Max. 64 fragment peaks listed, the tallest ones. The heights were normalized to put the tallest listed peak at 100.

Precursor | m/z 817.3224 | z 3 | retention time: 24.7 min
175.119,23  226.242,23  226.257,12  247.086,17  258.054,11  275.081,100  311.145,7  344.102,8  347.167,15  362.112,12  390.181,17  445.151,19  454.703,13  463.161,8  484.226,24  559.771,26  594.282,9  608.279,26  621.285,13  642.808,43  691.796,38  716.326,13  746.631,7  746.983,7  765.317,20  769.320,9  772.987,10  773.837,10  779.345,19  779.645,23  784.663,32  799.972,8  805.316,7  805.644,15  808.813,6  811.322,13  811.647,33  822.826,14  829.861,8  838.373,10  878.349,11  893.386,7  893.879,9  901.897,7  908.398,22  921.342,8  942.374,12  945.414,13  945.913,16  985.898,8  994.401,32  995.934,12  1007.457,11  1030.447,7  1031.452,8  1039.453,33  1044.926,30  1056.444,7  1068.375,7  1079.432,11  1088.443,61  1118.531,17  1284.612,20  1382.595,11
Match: NC(cam)STSQQDM(ox)PS(ph)PIESAHHGDR 99%
Mods: carbamidomethylation on C2, oxidation on M9 and phosphorylation on S11
Elemental formula: C92H145N32O41PS2
Intensity explained: 79%
Bonds covered: 13 of 20
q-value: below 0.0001
Precursor neutral mass: 2448.945 Da
Interpreted peaks: 275.081 [b2] | 1088.443 [y19++] | 642.808 [y12-H3PO4++] | 691.796 [y12++] | 811.647 [precursor-NH3+++] | 1039.453 [y19-H3PO4++] | 784.663 [precursor-H3PO4+++] | 994.401 [y17++] | 1044.926 [y18++] | 559.771 [y10++] | 484.226 [y4] | 175.119 [y1] | 908.398 [y8] | 1284.612 [y12-H3PO4] | 765.317 [y13++] | 445.151 [b4-H2O] | 390.181 [y7++] | 247.086 [a2] | 1118.531 [y10] | 945.913 [y17-H3PO4++ M+1] | 347.167 [y3] | 822.826 [y14++] | 454.703 [y8++] | 811.322 [precursor-H2O+++] | 945.414 [y17-H3PO4++] | 716.326 [y13-H3PO4++] | 621.285 [y5] | 362.112 [b3] | 995.934 [y18-H3PO4++] | 942.374 [y16-NH3++] | 1079.432 [y19-H2O++] | 878.349 [y15-NH3++] | 1382.595 [y12] | 258.054 [b2-NH3] | 773.837 [y14-H3PO4++] | 594.282 [y11-H3PO4++] | 344.102 [b3-H2O] | 463.161 [b4] | 921.342 [b8] | 985.898 [y17-NH3++] | 1056.444 [y19-CH4SO++] | 901.897 [y16-H3PO4++] | 1068.375 [b9] | 311.145 [y5++]

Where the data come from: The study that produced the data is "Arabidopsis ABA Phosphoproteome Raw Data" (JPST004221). Biological source: Arabidopsis thaliana. Sample details: strain: Col-0; genotype: wild type; material: shoot; treatment: abscisic acid (ABA); dose: 50 µM; time: 90 min; extract: phosphopeptide enrichment (HAMMOC). Enzymatic digestion was performed using trypsin. Instrument used: Q Exactive. Fragmentation used: HCD.